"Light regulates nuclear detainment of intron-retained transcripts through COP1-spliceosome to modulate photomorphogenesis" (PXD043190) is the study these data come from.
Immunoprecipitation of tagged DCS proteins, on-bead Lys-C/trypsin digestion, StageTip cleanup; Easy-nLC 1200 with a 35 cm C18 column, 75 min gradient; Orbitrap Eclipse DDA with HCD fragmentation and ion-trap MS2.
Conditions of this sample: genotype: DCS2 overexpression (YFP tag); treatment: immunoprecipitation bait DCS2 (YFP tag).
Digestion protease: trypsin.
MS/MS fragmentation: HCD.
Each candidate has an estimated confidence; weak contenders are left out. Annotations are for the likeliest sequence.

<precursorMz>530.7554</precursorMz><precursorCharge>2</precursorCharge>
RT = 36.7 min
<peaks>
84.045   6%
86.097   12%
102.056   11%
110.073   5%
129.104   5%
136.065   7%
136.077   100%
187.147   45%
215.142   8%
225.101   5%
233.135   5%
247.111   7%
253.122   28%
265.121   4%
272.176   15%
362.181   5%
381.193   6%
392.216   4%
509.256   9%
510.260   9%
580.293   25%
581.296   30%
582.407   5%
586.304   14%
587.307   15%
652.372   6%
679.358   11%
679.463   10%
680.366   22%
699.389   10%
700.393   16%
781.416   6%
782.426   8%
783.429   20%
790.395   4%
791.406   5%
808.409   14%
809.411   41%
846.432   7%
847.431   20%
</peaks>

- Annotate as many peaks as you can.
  [(84.045, "immonium E-H2O"), (102.056, "immonium E"), (110.073, "immonium H"), (136.077, "immonium Y"), (225.101, "b2"), (253.122, "y2"), (381.193, "b4"), (509.256, "b6"), (580.293, "b7"), (679.358, "b8"), (790.395, "b9-H2O"), (808.409, "b9")]

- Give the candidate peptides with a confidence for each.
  {"HSGVGAAVEYA": "99%"}

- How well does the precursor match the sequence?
  -2.1 ppm, based on a calculated m/z of 530.7565.

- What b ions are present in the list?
  b2, b4, b6, b7, b8 and b9.

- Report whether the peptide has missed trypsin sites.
  Missed sites: 0.

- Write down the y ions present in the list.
  y2.